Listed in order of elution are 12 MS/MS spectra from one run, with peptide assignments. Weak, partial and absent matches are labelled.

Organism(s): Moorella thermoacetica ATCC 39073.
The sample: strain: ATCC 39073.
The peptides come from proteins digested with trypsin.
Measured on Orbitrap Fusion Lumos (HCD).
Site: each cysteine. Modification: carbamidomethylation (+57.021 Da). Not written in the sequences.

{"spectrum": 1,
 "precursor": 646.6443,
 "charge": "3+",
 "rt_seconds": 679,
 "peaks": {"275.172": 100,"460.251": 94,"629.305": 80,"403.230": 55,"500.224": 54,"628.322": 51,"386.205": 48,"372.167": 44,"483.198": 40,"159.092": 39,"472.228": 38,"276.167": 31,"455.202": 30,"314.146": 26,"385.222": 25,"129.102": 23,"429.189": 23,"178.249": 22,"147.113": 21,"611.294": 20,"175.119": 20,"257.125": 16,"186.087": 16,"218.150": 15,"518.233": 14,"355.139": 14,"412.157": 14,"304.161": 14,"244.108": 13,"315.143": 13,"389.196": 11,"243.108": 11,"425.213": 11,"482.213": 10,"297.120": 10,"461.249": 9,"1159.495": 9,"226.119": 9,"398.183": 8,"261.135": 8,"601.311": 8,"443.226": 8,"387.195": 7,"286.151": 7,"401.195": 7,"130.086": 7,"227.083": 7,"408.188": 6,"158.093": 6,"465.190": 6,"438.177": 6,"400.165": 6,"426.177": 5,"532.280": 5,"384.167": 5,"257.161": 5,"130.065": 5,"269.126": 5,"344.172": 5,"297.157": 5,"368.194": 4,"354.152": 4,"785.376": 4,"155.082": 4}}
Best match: GPAAAPANKPDQGDNQETR as its M+1 isotope
Confidence: likely
Not ruled out: none
Neutral mass: 1936.911 Da (M+1 peak)
Assigned peaks: b2 at 155.082 | y1-NH3 at 158.093 | y1 at 175.119 | b3 at 226.119 | y2 at 276.167 | b4 at 297.157 | b5 at 368.194 | y3-H2O at 387.195 | y5-H2O at 629.305 | y10 at 1159.495

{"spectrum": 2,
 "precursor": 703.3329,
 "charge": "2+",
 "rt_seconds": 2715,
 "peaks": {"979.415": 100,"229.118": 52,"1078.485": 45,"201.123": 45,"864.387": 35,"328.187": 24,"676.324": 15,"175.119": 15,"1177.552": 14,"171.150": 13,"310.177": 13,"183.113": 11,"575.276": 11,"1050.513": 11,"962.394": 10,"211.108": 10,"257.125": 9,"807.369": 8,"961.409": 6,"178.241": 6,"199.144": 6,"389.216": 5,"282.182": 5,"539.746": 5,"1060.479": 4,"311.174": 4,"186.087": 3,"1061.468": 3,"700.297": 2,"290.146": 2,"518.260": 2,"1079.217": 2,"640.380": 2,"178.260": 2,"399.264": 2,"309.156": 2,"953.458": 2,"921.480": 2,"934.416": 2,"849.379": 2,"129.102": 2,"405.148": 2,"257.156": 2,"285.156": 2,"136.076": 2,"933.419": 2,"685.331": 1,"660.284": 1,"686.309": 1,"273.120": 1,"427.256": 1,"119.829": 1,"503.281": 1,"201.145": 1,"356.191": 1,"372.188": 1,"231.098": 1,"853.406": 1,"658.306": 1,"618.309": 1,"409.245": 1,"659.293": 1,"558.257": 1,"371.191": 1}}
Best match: EVVVN[Deamidated]GMTGEVDR
Confidence: confident
Not ruled out: none
Neutral mass: 1404.651 Da | Order taken from the database: E1-V2
Assigned peaks: int. VV-CO at 171.150 | y1 at 175.119 | int. VV at 199.144 | a2 at 201.123 | b2-H2O at 211.108 | b2 at 229.118 | y2-NH3 at 273.120 | y2 at 290.146 | b3-H2O at 310.177 | b3 at 328.187 | int. VVN[Deamidated]G at 371.191 | y3-NH3 at 372.188 | y3 at 389.216 | a4 at 399.264 | b4-H2O at 409.245 | b4 at 427.256 | y4 at 518.260 | y10++ at 539.746 | y5-NH3 at 558.257 | y5 at 575.276 | y6-NH3 at 659.293 | y6 at 676.324 | y7 at 807.369 | y8 at 864.387 | y9-H2O at 961.409 | y9-NH3 at 962.394 | y9 at 979.415 | y10-H2O at 1060.479 | y10-NH3 at 1061.468 | y10 at 1078.485 | y11 at 1177.552

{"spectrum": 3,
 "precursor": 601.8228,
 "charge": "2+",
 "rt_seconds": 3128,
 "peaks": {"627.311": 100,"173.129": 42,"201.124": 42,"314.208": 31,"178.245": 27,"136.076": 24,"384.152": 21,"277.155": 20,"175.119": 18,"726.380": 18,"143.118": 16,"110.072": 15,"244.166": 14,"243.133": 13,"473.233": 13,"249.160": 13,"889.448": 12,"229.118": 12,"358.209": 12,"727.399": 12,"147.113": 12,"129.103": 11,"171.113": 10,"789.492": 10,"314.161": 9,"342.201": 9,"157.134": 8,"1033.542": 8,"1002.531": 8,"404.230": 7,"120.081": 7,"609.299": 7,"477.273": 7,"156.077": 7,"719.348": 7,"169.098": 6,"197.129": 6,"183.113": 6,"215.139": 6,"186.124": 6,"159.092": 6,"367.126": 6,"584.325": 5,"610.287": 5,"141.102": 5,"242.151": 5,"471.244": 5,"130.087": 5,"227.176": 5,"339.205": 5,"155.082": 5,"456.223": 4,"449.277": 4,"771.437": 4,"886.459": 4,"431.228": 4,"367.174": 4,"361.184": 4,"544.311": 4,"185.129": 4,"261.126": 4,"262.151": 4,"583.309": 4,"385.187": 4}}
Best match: SILYVPGN[Deamidated]NPK
Confidence: probable
Not ruled out: none
Neutral mass: 1201.631 Da | Order taken from the database: S1-I2, P6-G7
Assigned peaks: y1-H2O at 129.103 | y1-NH3 at 130.087 | immonium Y at 136.076 | y1 at 147.113 | int. PG at 155.082 | a2 at 173.129 | b2-H2O at 183.113 | int. VP at 197.129 | b2 at 201.124 | int. IL at 227.176 | y2 at 244.166 | int. LY-CO at 249.160 | int. LY at 277.155 | y6++ at 314.161 | b3 at 314.208 | y3 at 358.209 | int. PGN[Deamidated]N at 384.152 | a4 at 449.277 | y4 at 473.233 | b4 at 477.273 | y6-NH3 at 610.287 | y6 at 627.311 | y7 at 726.380 | y8 at 889.448 | y9 at 1002.531

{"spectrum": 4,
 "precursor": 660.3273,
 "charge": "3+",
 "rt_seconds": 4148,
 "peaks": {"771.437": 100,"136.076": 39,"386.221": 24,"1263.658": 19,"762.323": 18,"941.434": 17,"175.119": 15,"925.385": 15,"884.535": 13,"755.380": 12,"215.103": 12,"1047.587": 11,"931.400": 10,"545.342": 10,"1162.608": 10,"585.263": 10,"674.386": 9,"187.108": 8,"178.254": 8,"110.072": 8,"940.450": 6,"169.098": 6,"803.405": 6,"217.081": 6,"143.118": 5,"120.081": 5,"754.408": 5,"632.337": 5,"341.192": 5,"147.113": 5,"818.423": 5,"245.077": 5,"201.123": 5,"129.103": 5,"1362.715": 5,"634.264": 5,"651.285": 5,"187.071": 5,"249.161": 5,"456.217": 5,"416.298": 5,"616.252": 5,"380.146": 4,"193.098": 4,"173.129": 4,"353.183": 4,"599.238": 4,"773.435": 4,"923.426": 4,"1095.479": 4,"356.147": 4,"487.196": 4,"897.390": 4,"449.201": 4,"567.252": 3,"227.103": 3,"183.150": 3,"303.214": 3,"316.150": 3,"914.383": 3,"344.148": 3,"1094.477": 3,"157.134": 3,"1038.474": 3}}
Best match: VDEGN[Deamidated]TVTDYLPEEIKR
Confidence: probable
Not ruled out: none
Neutral mass: 1977.960 Da | Order taken from the database: G4-T6, Y10-L11
Assigned peaks: immonium Y at 136.076 | int. TV-CO at 173.129 | y1 at 175.119 | int. EG at 187.071 | a2 at 187.108 | int. TV at 201.123 | b2 at 215.103 | int. N[Deamidated]T at 217.081 | int. PE at 227.103 | int. DE at 245.077 | y2 at 303.214 | a3 at 316.150 | b3 at 344.148 | int. PEE at 356.147 | int. TDY at 380.146 | y6++ at 386.221 | y3 at 416.298 | y4 at 545.342 | y10++ at 632.337 | y5 at 674.386 | y6-NH3 at 754.408 | y6 at 771.437 | y14++ at 818.423 | b9-H2O at 914.383 | y16++ at 940.450 | y8 at 1047.587 | y9 at 1162.608 | y10 at 1263.658 | y11 at 1362.715

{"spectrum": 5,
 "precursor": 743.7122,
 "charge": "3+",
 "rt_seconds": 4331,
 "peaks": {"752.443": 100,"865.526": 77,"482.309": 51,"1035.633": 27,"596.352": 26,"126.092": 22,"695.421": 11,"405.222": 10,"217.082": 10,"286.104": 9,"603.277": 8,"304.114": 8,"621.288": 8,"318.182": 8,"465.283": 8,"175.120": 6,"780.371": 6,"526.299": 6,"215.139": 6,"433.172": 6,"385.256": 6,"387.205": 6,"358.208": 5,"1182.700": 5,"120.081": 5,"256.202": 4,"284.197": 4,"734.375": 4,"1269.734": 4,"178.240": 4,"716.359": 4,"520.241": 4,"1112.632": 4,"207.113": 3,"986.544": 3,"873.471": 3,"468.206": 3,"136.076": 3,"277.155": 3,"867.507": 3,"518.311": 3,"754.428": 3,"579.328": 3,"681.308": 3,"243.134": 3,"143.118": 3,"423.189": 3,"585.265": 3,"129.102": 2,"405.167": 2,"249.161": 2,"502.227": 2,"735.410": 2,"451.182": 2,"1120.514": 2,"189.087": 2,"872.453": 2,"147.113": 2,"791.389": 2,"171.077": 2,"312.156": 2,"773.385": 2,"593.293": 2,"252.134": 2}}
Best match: SHPVEMVPGEGLEIEVPAPNK
Confidence: possible
Not ruled out: none
Neutral mass: 2228.115 Da
Assigned peaks: y1-H2O at 129.102 | y1 at 147.113 | y3 at 358.208 | y5 at 526.299 | b6 at 681.308 | b7 at 780.371 | y8 at 867.507 | b11 at 1120.514

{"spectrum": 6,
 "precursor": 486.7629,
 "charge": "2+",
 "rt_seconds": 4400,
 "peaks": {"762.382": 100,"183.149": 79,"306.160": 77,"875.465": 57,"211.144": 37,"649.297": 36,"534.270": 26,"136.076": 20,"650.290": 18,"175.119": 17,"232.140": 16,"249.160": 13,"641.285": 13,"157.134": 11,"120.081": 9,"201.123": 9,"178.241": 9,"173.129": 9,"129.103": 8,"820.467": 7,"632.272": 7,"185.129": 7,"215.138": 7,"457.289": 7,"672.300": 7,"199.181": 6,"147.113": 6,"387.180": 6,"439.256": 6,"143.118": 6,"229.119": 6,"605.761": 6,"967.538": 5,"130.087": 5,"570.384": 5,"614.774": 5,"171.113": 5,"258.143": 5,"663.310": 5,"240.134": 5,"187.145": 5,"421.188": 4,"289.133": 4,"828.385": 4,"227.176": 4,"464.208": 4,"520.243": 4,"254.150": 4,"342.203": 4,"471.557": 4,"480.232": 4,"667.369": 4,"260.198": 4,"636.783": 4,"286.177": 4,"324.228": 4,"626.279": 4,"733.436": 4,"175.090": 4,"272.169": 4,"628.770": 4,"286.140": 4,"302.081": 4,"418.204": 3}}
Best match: PLLDLDMR
Confidence: confident
Not ruled out: none
Neutral mass: 971.511 Da | Order taken from the database: none
Assigned peaks: y1 at 175.119 | a2 at 183.149 | int. LL-CO at 199.181 | int. LD-CO at 201.123 | b2 at 211.144 | int. LL at 227.176 | int. LD at 229.119 | y2-NH3 at 289.133 | y2 at 306.160 | b3 at 324.228 | int. LLD at 342.203 | y3 at 421.188 | b4 at 439.256 | y4 at 534.270 | y5-NH3 at 632.272 | y5 at 649.297 | b6 at 667.369 | y6 at 762.382 | y7 at 875.465

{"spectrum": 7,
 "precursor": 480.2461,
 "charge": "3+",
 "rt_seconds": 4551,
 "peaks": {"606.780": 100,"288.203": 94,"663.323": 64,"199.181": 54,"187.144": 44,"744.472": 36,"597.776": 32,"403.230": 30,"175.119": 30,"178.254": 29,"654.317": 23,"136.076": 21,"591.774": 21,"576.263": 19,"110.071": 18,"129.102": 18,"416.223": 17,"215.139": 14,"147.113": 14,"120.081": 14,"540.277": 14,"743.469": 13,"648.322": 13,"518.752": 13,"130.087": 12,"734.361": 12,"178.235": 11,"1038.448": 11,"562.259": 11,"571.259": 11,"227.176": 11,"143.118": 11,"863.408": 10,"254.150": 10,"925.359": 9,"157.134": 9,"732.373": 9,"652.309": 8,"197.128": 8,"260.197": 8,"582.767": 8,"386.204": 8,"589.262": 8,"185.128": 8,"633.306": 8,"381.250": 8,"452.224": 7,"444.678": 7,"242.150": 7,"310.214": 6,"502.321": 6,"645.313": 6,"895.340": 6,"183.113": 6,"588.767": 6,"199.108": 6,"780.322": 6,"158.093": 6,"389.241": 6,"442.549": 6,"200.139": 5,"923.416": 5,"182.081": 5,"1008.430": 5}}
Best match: IIASGGIASLDDLR, carrying a calcium ion in place of two protons (+37.947 Da) at an undetermined site
Confidence: possible
Not ruled out: none
Neutral mass: 1437.716 Da
Assigned peaks: int. IA-CO at 157.134 | y1-NH3 at 158.093 | y1 at 175.119 | int. IA at 185.128 | a2 at 199.181 | b2 at 227.176 | int. GIA at 242.150 | y2 at 288.203 | y3-NH3 at 386.204 | y3 at 403.230 | y13+++ at 442.549 | y11-H2O++ at 562.259 | y11++ at 571.259 | y12-H2O++ at 597.776 | y12++ at 606.780 | y13-H2O++ at 654.317 | y13++ at 663.323 | y8-NH3 at 923.416

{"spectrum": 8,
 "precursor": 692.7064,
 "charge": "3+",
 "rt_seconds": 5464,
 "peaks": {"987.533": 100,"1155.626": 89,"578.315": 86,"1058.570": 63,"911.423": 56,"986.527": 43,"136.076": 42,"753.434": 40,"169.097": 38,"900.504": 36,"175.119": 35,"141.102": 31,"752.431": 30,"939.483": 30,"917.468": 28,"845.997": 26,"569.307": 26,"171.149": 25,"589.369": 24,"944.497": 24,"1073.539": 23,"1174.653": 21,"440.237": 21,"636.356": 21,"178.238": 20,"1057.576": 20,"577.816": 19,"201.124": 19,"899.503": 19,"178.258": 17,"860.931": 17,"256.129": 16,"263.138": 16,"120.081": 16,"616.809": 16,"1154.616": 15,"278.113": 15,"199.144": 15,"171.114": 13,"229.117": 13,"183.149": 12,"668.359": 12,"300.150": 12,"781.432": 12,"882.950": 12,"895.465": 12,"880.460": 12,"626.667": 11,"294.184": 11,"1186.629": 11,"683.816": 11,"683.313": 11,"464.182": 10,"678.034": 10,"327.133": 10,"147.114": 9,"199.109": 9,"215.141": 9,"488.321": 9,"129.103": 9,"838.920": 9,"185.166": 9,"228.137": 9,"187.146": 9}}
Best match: no confident match
Neutral mass: 2075.097 Da

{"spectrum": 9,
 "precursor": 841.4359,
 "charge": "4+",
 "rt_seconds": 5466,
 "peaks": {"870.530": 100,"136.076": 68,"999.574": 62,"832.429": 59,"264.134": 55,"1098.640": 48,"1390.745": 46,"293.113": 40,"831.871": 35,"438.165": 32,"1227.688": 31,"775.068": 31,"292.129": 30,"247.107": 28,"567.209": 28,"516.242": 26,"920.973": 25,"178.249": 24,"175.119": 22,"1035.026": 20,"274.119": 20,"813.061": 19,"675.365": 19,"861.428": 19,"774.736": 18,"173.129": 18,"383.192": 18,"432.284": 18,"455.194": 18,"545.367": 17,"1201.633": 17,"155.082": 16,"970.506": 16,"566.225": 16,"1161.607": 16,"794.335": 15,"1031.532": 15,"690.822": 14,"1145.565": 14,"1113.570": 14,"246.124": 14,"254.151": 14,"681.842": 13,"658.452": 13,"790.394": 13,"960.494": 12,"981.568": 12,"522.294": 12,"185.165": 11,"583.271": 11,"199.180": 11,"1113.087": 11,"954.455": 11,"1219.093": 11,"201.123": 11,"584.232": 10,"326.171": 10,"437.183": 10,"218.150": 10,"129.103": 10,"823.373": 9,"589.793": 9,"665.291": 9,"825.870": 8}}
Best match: VVDATGLVVAPGFIDFHSHADAELLRDPEDR as its M+1 isotope
Confidence: possible
Not ruled out: none
Neutral mass: 3361.714 Da (M+1 peak)
Assigned peaks: y1 at 175.119 | y4 at 516.242 | y21+++ at 813.061 | y16++ at 954.455 | y21++ at 1219.093

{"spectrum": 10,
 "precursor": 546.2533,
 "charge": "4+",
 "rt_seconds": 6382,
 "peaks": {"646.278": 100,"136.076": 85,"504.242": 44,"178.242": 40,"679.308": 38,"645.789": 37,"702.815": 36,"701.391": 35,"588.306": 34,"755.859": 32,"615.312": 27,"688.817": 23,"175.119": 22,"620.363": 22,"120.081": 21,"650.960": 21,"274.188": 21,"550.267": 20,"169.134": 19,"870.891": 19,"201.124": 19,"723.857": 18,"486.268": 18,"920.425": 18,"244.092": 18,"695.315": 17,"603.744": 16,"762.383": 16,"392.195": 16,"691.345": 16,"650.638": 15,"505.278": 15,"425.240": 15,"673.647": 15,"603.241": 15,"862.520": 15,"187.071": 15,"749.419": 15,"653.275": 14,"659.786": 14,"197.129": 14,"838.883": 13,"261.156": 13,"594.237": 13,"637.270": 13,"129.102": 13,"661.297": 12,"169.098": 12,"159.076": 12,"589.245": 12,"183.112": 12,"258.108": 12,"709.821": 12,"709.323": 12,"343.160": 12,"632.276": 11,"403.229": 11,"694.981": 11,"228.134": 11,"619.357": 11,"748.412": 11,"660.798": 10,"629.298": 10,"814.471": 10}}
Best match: VDQVDDPELLELVEM[Oxidation]EVR with a calcium ion in place of two protons (+37.947 Da); the site is not settled
Confidence: possible
Not ruled out: none
Neutral mass: 2180.984 Da
Assigned peaks: y1 at 175.119 | y2 at 274.188 | b3 at 343.160 | y3 at 403.229 | y4-CH4SO at 486.268 | y4 at 550.267 | y5-CH4SO at 615.312 | y5-H2O at 661.297 | y5 at 679.308 | y12-CH4SO++ at 723.857 | y12++ at 755.859 | y14++ at 870.891 | y15++ at 920.425

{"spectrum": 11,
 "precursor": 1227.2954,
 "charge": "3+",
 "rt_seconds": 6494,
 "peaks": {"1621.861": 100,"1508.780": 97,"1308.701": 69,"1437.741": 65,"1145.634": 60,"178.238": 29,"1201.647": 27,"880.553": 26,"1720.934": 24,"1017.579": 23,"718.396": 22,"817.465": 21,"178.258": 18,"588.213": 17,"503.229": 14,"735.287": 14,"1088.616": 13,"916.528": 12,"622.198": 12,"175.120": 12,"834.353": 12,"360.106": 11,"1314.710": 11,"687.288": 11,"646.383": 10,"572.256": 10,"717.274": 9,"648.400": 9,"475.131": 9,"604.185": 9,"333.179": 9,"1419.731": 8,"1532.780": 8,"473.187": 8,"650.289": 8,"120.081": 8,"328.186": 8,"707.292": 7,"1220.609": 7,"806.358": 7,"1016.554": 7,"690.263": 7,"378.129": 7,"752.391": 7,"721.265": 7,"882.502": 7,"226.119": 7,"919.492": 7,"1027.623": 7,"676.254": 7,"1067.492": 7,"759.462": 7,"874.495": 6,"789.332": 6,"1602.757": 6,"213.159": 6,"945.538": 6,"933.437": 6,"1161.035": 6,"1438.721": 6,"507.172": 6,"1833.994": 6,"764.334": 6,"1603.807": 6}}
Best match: FNPQYNPEVTQTLTADTIIM[Oxidation]AIGQAADLSLLGEK as its M+1 isotope
Confidence: probable
Not ruled out: none
Neutral mass: 3678.864 Da (M+1 peak) | Order taken from the database: F1-Y5, P7-I19, M20-A21, G23-Q24, S29-L31, G32-K34
Assigned peaks: immonium F at 120.081 | y3 at 333.179 | y6 at 646.383 | b5 at 650.289 | y7 at 759.462 | b6 at 764.334 | y8 at 874.495 | y9 at 945.538 | y10 at 1016.554 | y12 at 1201.647 | y13 at 1314.710 | y15 at 1532.780

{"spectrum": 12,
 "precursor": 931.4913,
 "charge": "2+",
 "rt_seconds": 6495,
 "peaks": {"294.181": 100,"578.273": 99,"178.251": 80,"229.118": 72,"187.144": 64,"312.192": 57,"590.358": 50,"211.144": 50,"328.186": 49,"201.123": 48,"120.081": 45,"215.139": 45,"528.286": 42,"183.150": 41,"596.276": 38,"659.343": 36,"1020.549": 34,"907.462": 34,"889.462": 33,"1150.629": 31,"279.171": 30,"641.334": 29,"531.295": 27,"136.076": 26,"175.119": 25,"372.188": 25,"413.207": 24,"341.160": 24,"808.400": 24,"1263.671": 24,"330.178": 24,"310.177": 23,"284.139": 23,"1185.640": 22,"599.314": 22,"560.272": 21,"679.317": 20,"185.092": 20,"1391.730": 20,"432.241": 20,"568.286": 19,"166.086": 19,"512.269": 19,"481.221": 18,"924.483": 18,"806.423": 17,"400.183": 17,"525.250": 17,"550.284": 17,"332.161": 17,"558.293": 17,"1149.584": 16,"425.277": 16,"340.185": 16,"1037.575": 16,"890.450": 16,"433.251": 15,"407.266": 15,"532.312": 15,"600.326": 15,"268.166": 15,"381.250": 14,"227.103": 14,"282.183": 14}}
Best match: EVVFTTPWGPSAPLTLF
Confidence: probable
Not ruled out: none
Neutral mass: 1860.968 Da | Termini: one end was not made by the enzyme | Order taken from the database: E1-V2, F4-T6, P7-A12, P13-T15
Assigned peaks: immonium F at 120.081 | y1 at 166.086 | a2 at 201.123 | b2 at 229.118 | y2 at 279.171 | int. APL at 282.183 | int. PLT-H2O at 294.181 | b3-H2O at 310.177 | int. PLT at 312.192 | b3 at 328.186 | int. PWG at 341.160 | int. PLTL at 425.277 | int. PWGPS at 525.250 | b5-H2O at 558.293 | y5 at 590.358 | b6-H2O at 659.343 | y11 at 1185.640